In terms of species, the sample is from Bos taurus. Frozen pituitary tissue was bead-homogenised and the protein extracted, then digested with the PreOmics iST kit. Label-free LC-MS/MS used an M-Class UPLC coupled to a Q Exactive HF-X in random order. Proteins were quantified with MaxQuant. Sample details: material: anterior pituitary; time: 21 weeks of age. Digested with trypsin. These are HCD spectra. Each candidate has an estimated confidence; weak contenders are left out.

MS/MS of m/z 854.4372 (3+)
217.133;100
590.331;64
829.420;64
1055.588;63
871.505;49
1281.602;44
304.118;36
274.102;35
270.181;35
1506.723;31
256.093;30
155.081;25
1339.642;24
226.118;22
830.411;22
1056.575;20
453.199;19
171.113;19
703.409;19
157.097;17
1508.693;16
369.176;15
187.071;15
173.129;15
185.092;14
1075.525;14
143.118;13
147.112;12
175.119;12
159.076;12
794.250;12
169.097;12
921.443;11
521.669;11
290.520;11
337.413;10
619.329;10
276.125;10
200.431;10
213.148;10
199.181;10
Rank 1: DASLQASRPPEEPGAPSPALPAQFK (confidence 90%)
Mods: none | Calculated mass: 2560.2922 Da | Backbone bonds with an ion: 9 of 24 | Protein match: Negative elongation factor complex member A (NELFA, A0AAA9T7L4) | Protein positions: 403-427 | Organism: Bos taurus
Annotation:
m/z 147.112: y1
m/z 590.331: y5
m/z 703.409: y6
m/z 871.505: y8
m/z 1055.588: y10
m/z 187.071: b2
m/z 274.102: b3
m/z 829.420: b8
m/z 1281.602: b12
m/z 1506.723: b15
m/z 256.093: b3-18
m/z 369.176: b4-18
m/z 921.443: b19-17^2+
m/z 159.076: a2
m/z 155.081: int(PG)
m/z 157.097: int(PS-28)
m/z 169.097: int(AP)
m/z 185.092: int(PS)
m/z 226.118: int(PGA)
m/z 453.199: int(PPEE)